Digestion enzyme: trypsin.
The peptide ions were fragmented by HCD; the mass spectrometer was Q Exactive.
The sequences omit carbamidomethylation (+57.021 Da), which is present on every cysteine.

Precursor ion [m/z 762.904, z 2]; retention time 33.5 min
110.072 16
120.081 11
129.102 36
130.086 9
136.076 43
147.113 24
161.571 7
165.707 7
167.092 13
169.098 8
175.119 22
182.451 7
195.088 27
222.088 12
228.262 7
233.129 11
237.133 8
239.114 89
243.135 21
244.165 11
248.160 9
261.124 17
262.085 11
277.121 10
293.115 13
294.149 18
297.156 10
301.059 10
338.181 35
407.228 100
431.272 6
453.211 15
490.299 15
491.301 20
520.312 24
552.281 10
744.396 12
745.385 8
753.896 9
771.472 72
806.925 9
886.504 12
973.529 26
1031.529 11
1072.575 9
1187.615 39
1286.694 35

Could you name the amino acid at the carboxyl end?
Arginine [R].

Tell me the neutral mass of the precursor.
Using (m/z − 1.00728) × 2, the mass is 1523.793 Da.

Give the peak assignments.
175.119: y1+ +R; 771.472: y7+; 886.504: y8+ +D; 973.529: y9+ +S; 1187.615: y11+ +DV; 1286.694: y12+ +V; 239.114: b2+ +TH; 338.181: b3+ +V; 453.211: b4+ +D; 552.281: b5+ +V; 753.896: prec-H2O++; 110.072: Imm-H

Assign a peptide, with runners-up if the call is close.
THVDVSDPTLTALR - firm

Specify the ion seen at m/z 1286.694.
m/z 1286.694 represents y12+, namely the last 12 residues (VDVSDPTLTALR), charge 1+.

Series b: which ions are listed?
b2, b3, b4 and b5.

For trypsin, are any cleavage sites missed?
None present.

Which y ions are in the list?
y1, y7, y8, y9, y11 and y12.